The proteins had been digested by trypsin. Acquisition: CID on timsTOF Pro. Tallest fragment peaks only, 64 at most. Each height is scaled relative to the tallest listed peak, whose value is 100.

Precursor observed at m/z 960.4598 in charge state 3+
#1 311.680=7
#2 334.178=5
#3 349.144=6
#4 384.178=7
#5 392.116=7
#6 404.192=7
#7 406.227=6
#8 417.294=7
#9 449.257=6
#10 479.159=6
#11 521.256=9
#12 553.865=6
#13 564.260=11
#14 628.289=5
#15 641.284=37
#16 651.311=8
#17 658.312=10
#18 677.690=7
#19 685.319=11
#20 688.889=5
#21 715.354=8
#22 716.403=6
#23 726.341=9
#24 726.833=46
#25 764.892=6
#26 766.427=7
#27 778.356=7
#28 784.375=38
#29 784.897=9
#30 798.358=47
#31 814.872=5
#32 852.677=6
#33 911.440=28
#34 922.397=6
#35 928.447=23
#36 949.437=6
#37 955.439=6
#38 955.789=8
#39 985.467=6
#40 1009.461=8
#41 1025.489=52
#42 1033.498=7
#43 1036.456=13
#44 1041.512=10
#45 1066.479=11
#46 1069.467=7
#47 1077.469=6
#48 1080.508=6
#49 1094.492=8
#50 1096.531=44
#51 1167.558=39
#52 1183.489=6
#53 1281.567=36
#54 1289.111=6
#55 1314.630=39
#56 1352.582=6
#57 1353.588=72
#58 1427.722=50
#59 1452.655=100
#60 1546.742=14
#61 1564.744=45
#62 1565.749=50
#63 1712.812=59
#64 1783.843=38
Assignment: YTLADGGGN(+0.98)AFDVAVIFAANINYDTGTK, 60%
Measured neutral mass: 2878.358 Da
Identified fragments: 404.192 (int. FAAN); 406.227 (y(4)); 521.256 (y(5)); 564.260 (b(5)); 798.358 (y(7)); 911.440 (y(8)); 1025.489 (y(9)); 1096.531 (y(10)); 1167.558 (y(11)); 1183.489 (b(12)); 1314.630 (y(12)); 1353.588 (b(14)); 1427.722 (y(13)); 1452.655 (b(15)); 1565.749 (b(16)); 1712.812 (b(17)); 1783.843 (b(18))